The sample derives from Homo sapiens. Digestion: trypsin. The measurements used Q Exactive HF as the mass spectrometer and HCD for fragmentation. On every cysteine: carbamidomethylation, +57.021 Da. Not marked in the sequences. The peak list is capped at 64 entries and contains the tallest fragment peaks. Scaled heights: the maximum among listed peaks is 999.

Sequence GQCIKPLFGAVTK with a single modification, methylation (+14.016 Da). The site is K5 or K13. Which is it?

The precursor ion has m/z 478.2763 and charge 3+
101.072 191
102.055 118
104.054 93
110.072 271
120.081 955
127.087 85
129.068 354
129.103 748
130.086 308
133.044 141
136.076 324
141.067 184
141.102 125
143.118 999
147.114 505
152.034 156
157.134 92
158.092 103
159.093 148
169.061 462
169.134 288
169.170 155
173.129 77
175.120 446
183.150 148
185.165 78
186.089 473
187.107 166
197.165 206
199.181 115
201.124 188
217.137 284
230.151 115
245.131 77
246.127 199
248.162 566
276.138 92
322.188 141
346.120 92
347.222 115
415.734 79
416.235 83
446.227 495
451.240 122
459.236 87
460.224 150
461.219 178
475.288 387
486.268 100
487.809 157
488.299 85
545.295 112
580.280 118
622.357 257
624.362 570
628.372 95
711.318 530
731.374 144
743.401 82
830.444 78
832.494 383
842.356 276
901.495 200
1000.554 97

The residue carrying it is K5: GQCIK(+14.02)PLFGAVTK. ion(s): y1 at 147.114, y2 at 248.162 and y5 at 475.288 | fits: K5 | does not fit: K13.

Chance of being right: 90%
Fragment ions:
* 147.11 = y1
* 248.16 = y2
* 475.29 = y5
* 622.36 = y6
* 832.49 = y8
* 487.81 = y9^2
* 624.36 = y11^2
* 186.09 = b2
* 346.12 = b3
* 129.10 = y1-18
* 130.09 = y1-17
* 230.15 = y2-18
* 201.12 = y4-17^2
* 169.06 = b2-17
* 158.09 = a2
* 276.14 = internal FGA
* 416.24 = internal CIK(+14.02)
* 101.07 = imm Q
* 120.08 = imm F
* 133.04 = imm C(cam)